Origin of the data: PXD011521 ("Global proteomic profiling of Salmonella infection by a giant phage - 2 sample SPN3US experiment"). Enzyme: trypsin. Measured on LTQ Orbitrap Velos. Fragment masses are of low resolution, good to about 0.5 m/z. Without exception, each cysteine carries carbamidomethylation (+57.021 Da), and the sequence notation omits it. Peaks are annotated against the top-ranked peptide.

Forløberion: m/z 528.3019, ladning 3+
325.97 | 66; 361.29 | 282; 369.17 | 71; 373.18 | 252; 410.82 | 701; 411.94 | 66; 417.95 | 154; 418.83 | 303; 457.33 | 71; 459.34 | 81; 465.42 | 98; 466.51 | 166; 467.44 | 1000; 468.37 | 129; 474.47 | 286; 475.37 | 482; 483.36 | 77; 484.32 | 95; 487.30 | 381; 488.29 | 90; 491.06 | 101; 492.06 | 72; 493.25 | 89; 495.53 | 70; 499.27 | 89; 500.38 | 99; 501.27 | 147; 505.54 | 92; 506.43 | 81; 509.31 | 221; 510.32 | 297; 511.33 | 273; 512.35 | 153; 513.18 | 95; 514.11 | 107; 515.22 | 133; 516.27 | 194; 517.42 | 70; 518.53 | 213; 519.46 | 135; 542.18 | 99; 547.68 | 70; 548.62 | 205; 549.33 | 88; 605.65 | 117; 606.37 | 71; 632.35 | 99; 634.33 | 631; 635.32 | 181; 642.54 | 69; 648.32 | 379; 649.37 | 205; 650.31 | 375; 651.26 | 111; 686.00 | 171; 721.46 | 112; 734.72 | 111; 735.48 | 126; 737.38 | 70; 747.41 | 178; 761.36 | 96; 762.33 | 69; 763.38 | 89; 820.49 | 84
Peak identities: -
Hits: not identified